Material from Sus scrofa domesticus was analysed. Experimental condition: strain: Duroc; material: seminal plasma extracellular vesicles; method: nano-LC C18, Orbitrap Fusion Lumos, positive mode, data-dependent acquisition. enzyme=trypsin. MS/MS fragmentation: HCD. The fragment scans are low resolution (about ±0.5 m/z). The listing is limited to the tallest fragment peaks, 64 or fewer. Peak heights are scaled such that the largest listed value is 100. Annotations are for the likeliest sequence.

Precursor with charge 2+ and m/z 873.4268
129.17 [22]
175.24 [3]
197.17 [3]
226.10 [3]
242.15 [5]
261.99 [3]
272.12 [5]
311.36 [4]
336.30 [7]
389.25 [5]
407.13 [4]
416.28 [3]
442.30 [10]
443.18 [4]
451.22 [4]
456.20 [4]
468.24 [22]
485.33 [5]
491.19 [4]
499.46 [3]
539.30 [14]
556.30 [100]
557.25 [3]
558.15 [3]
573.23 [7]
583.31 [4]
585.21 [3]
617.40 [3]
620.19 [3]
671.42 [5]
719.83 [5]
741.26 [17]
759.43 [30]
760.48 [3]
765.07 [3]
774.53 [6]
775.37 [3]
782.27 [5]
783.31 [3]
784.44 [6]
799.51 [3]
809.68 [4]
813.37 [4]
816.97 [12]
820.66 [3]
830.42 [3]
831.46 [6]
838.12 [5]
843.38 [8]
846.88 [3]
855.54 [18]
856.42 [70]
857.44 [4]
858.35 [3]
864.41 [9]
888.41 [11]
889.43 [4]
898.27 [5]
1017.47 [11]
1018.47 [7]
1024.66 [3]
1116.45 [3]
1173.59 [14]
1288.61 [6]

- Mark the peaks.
  y1 +R (175.24), y4 +TQS (491.19), y5 +E (620.19), y7 +PG (774.53), y8 +G (831.46), y8(2+) (416.28), y9 +G (888.41), y10 +E (1017.47), y12 +GV (1173.59), y13 +D (1288.61), y16(2+) +KSE (816.97), b2 +LK (242.15), b5 +SED (573.23), y8-H2O (813.37), b3-H2O (311.36), b5-NH3 (556.30), a8 (830.42), precursor-H2O(2+) (864.41), b5-NH3+i (557.25), y7+i (775.37), y9+i (889.43), y10+i (1018.47)

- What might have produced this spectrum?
  LKSEDGVEGGPGETQSR, 0.90

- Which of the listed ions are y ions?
  y1, y4, y5, y7, y8, y9, y10, y12, y13 and y16.

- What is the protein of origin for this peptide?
  AHNAK nucleoprotein (AHNAK, A0ABB5UP96), residues 134 to 150; number of other genes with the same peptide: 7.